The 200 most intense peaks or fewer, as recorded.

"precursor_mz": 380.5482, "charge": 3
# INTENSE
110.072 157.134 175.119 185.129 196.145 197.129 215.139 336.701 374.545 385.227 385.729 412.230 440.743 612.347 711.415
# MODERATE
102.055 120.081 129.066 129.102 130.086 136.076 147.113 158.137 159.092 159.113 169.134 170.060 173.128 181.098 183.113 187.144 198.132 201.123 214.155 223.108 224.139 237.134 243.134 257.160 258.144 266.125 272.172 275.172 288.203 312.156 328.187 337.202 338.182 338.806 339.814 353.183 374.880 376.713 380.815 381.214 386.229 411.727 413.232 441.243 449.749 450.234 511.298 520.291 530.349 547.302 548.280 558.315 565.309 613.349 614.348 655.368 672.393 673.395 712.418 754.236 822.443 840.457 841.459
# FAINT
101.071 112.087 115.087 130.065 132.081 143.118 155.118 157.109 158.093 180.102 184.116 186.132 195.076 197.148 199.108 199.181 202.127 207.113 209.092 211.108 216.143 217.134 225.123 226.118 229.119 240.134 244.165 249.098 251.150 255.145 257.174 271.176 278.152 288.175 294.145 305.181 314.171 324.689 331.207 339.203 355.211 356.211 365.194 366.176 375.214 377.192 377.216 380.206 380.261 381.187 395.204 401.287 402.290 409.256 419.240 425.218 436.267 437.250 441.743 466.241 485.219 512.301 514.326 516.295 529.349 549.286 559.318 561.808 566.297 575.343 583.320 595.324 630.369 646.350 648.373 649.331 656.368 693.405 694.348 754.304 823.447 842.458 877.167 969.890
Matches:
- QIEPPFRPR [firm, 99%]
Modified residues: none
Chemical formula: C52H82N16O13
Backbone bonds with an ion: 6 of 8
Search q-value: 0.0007
Source protein: Protein kinase C eta type (PRKCH, P24723)
Measured neutral mass: 1138.623 Da
Order not fixed by the main ion series: Q1-I2, F6-R7
Fragment ions: 101.07 is a1 | 102.06 is imm(E) | 112.09 is imm(R-NH3) | 120.08 is imm(F) | 157.11 is y1-H2O | 158.09 is y1-NH3 | 175.12 is y1 | 214.16 is a2 | 224.14 is b2-H2O | 225.12 is b2-NH3 | 255.15 is y2-NH3 | 272.17 is y2 | 288.18 is y4^2 | 328.19 is y5-NH3^2 | 336.70 is y5^2 | 337.20 is y5^2 13C | 353.18 is b3-H2O | 374.55 is precursor-H2O^3 | 374.88 is precursor-H2O^3 13C | 375.21 is precursor-H2O^3 13C2 | 376.71 is y6-NH3^2 | 377.22 is y6-NH3^2 13C | 385.23 is y6^2 | 385.73 is y6^2 13C | 386.23 is y6^2 13C2 | 440.74 is y7-H2O^2 | 441.24 is y7-H2O^2 13C | 441.74 is y7-H2O^2 13C2 | 449.75 is y7^2 | 450.23 is b4-H2O | 558.32 is y4-NH3 | 559.32 is y4-NH3 13C | 575.34 is y4 | 655.37 is y5-NH3 | 656.37 is y5-NH3 13C | 672.39 is y5 | 673.40 is y5 13C

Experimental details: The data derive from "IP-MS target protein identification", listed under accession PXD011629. Sample conditions: material: SDS-PAGE gel band of immunoprecipitate; treatment: immunoprecipitation with monoclonal antibody; extract: antibody pull-down, in-gel digest. Proteins were digested with trypsin. Fragmentation technique: HCD.